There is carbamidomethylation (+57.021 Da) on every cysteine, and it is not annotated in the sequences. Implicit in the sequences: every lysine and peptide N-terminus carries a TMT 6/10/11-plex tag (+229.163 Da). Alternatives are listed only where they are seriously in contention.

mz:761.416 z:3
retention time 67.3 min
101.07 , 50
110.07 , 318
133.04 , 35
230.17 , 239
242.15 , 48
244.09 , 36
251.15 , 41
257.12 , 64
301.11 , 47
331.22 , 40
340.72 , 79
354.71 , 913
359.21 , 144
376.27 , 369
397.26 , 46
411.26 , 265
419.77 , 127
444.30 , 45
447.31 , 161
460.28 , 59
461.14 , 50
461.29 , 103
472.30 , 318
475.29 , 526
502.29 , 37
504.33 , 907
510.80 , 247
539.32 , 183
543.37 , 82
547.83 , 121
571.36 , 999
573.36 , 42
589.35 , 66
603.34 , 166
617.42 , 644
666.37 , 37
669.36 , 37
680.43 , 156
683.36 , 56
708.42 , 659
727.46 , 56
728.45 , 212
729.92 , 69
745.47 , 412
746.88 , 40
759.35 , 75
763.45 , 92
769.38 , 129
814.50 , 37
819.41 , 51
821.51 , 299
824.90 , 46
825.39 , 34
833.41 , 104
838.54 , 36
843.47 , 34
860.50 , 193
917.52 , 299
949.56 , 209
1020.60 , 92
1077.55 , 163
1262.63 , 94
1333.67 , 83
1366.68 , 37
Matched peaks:
  376.27 y1 +K
  447.31 y2 +A
  504.33 y3 +G
  617.42 y4 +I
  745.47 y5 +Q
  860.50 y6 +N[+0.9840]
  917.52 y7 +G
  1077.55 y8 +C
  1262.63 y10 +GQ
  1333.67 y11 +A
  359.21 b1 +E
  472.30 b2 +I
  571.36 b3 +V
  708.42 b4 +H
  354.71 b4^2
  821.51 b5 +L
  411.26 b5^2
  949.56 b6 +Q
  475.29 b6^2
  1020.60 b7 +A
  510.80 b7^2
  539.32 b8^2 +G
  603.34 b9^2 +Q
  683.36 b10^2 +C
  769.38 b12^2 +GN[+0.9840]
  833.41 b13^2 +Q
  728.45 y5-NH3
  843.47 y6-NH3
  502.29 b7-NH3^2
  824.90 b13-NH3^2
  331.22 a1
  444.30 a2
  543.37 a3
  680.43 a4
  242.15 internal-LQ
  244.09 internal-N[+0.9840]Q
  251.15 internal-HL
  257.12 internal-QAG
  301.11 internal-GN[+0.9840]Q
  461.14 internal-QCGN[+0.9840]
  101.07 imm Q
  110.07 imm H
  133.04 imm C(cam)
  230.17 intact tag
What it could be:
  EIVHLQAGQCGN[+0.9840]QIGAK (50%)
  EIVHIQAGQCGN[+0.9840]QIGAK (50%)
I/L variants: identical fragment masses.
Observed mass: 2281.226 Da

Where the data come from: The specimen is from Felis catus. Recorded for this sample: material: kidney cortex. Cleaved with trypsin. Data acquired on Orbitrap Fusion Lumos.